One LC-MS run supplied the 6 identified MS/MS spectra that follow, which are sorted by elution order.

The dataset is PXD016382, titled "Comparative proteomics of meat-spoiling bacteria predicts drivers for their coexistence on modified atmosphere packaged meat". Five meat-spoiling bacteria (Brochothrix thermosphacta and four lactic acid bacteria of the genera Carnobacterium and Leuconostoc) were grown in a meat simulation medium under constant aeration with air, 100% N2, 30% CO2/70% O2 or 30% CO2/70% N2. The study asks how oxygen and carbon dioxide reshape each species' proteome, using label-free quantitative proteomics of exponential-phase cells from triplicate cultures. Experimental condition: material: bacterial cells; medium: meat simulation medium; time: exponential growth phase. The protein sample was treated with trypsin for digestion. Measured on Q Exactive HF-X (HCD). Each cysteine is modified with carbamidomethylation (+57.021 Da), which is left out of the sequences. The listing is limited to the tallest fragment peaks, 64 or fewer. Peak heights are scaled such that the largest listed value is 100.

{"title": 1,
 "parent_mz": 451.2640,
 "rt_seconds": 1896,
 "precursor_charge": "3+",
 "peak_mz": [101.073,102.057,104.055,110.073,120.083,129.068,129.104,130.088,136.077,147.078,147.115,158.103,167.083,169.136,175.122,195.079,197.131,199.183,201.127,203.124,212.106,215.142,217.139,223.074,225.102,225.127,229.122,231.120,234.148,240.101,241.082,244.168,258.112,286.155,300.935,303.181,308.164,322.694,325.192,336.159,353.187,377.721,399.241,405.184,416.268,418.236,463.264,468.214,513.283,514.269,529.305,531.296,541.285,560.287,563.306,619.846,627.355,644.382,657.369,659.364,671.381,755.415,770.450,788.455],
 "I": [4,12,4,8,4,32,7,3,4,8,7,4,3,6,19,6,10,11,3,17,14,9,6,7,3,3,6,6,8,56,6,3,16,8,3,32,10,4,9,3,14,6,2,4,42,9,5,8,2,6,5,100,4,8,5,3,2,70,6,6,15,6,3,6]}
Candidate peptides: {"IIAEHSASPVISK": "90%"}
Chemical formula: C60H102N16O19
Theoretical neutral mass: 1350.7507 Da
Explained peaks: 147.115 is y1 +K, 234.148 is y2 +S, 788.455 is y8, 463.264 is y9^2 +H, 563.306 is y11^2 +AE, 619.846 is y12^2 +I, 129.104 is y1-H2O, 130.088 is y1-NH3, 215.142 is y4-NH3^2, 770.450 is y8-H2O, 199.183 is a2, 102.057 is E immonium, 110.073 is H immonium

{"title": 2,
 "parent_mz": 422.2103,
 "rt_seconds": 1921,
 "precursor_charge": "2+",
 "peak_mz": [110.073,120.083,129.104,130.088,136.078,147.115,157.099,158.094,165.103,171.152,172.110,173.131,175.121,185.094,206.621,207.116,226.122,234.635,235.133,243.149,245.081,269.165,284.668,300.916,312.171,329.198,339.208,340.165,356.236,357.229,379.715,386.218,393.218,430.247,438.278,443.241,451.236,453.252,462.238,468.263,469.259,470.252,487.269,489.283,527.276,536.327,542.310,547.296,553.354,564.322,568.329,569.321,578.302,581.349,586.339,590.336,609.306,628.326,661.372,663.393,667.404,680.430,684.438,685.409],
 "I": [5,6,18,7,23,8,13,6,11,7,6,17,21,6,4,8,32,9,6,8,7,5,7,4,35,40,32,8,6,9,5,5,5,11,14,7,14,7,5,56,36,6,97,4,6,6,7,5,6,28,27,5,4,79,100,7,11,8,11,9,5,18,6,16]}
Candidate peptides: {"YAFASER": "90%"}
Chemical formula: C38H54N10O12
Theoretical neutral mass: 842.3923 Da
Explained peaks: 175.121 is y1 +R, 462.238 is y4 +ASE, 609.306 is y5 +F, 158.094 is y1-NH3, 207.116 is a2, 120.083 is F immonium, 136.078 is Y immonium

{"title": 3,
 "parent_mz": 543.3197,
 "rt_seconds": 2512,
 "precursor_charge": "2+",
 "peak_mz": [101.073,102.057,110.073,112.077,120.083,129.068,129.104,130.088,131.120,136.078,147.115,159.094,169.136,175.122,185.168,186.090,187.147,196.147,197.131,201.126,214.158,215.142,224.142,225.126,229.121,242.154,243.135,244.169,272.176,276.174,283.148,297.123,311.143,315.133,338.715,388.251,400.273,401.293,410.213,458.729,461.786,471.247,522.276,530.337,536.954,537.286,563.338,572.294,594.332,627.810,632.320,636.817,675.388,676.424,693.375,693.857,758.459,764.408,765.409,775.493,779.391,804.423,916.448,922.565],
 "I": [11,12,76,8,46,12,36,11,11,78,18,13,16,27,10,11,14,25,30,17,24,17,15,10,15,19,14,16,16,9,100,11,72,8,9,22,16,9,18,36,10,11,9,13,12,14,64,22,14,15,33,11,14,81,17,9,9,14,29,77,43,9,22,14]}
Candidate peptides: {"YFVLYKPR": "99%"}
Chemical formula: C55H80N12O11
Theoretical neutral mass: 1084.6070 Da
Explained peaks: 175.122 is y1 +R, 272.176 is y2 +P, 400.273 is y3 +K, 563.338 is y4 +Y, 676.424 is y5 +L, 338.715 is y5^2, 775.493 is y6 +V, 388.251 is y6^2, 922.565 is y7 +F, 461.786 is y7^2, 311.143 is b2 +YF, 410.213 is b3 +V, 283.148 is a2, 120.083 is F immonium, 136.078 is Y immonium

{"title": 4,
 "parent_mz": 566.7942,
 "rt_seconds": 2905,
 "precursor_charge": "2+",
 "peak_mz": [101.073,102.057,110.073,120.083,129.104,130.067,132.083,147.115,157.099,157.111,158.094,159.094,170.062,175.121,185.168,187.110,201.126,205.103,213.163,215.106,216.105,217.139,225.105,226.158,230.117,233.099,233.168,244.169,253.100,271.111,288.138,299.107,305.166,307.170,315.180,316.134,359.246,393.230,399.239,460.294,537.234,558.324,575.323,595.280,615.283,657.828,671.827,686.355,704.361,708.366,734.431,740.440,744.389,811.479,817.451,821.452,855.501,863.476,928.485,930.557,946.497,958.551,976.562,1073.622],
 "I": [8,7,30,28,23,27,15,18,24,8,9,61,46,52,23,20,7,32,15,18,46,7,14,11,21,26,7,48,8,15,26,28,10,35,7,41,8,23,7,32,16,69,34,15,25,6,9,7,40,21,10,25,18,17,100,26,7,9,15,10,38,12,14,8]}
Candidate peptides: {"WELEDTALR": "99%"}
Chemical formula: C50H77N13O17
Theoretical neutral mass: 1131.5560 Da
Explained peaks: 175.121 is y1 +R, 359.246 is y3 +AL, 460.294 is y4 +T, 575.323 is y5 +D, 704.361 is y6 +E, 817.451 is y7 +L, 946.497 is y8 +E, 316.134 is b2 +WE, 157.111 is y1-H2O, 158.094 is y1-NH3, 686.355 is y6-H2O, 928.485 is y8-H2O, 288.138 is a2, 102.057 is E immonium, 159.094 is W immonium
Apparently also in the isolation window: RLEVLEAFR (2+, m/z 566.84): 393.230 is y3, 399.239 is b3, 734.431 is y6, 740.440 is b6, 811.479 is b7, 863.476 is y7, 958.551 is b8, 976.562 is y8

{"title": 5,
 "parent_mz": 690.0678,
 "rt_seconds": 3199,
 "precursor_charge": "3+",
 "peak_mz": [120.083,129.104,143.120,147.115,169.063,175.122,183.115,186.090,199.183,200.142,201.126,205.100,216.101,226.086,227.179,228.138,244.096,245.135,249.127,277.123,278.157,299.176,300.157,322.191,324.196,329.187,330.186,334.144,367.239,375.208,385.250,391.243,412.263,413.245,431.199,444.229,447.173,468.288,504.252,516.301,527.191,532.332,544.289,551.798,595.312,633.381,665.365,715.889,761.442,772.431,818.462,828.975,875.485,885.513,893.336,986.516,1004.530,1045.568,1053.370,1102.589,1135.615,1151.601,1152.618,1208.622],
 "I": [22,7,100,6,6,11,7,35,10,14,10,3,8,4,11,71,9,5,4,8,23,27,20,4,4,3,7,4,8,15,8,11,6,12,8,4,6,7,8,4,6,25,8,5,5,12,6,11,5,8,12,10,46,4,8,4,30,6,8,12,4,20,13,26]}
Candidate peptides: {"ANLIIITGGLGPTQDDLTKK": "90%"}
Chemical formula: C91H158N24O30
Theoretical neutral mass: 2067.1576 Da
Explained peaks: 147.115 is y1 +K, 1045.568 is y9, 1102.589 is y10 +G, 551.798 is y10^2, 665.365 is y13^2 +GGL, 715.889 is y14^2 +T, 772.431 is y15^2 +I, 828.975 is y16^2 +I, 885.513 is y17^2 +I, 186.090 is b2 +AN, 299.176 is b3 +L, 412.263 is b4 +I, 129.104 is y1-H2O, 169.063 is b2-NH3

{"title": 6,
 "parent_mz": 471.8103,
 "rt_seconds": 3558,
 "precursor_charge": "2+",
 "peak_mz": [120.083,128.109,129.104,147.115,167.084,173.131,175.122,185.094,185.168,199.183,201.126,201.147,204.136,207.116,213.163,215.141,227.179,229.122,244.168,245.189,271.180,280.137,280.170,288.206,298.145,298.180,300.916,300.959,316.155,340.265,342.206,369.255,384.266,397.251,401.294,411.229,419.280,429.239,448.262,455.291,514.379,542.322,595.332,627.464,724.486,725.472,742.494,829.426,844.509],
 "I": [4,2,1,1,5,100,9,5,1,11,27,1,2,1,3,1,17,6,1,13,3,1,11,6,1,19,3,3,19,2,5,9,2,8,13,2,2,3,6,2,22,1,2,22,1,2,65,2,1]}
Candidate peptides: {"SLDLLLLR": "99%"}
Chemical formula: C43H79N11O12
Theoretical neutral mass: 941.5910 Da
Explained peaks: 175.122 is y1 +R, 288.206 is y2 +L, 401.294 is y3 +L, 514.379 is y4 +L, 627.464 is y5 +L, 742.494 is y6 +D, 201.126 is b2 +SL, 316.155 is b3 +D, 429.239 is b4 +L, 542.322 is b5 +L, 271.180 is y2-NH3, 384.266 is y3-NH3, 724.486 is y6-H2O, 725.472 is y6-NH3, 298.145 is b3-H2O, 411.229 is b4-H2O, 173.131 is a2, 199.183 is internal LL-CO, 227.179 is internal LL, 229.122 is internal LD, 340.265 is internal LLL, 342.206 is internal LDL, 455.291 is internal LDLL